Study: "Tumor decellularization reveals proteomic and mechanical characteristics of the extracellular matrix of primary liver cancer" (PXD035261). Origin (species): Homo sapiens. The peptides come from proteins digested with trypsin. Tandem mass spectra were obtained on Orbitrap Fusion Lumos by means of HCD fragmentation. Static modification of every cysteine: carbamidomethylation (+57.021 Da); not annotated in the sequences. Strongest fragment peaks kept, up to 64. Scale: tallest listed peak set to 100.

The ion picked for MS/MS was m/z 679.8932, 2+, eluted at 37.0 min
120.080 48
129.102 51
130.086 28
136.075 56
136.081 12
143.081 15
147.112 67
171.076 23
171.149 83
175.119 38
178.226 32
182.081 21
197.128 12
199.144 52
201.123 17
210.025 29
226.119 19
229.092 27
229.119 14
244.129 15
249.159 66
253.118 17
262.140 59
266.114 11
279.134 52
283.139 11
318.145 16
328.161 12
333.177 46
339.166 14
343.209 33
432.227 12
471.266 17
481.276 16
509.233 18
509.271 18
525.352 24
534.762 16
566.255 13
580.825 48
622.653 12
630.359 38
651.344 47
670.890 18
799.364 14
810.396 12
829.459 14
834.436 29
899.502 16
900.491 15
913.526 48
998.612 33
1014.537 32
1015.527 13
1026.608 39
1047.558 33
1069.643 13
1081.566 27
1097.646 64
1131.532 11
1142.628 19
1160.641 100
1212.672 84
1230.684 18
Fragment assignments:
y1 +K 147.112
y2 +D 262.140
y3 +A 333.177
y8 834.436
y10 +GR 1047.558
y11 +L 1160.641
y11++ 580.825
y12++ +V 630.359
b2 +VV 199.144
b5 +LGR 525.352
b9 913.526
b10 +I 1026.608
b11 +A 1097.646
b12 +D 1212.672
y1-H2O 129.102
y1-NH3 130.086
y2-H2O 244.129
y11-H2O 1142.628
a2 171.149
a10 998.612
precursor-H2O++ 670.890
internal-SI 201.123
imm(F) 120.080
Match: VVLGRPGFSIADK, very high, 99%
Mods: none
Elemental formula: C62H103N17O17
Calculated mass: 1357.7718 Da
Mass error: +0.0 ppm
Explained intensity: 54%
Backbone bonds with an ion: 8 of 12
Protein: Large ribosomal subunit protein uL5 (RPL11, P62913)
Position in protein: 132-144
Protein's organism: Homo sapiens
Neutral mass: 1357.772 Da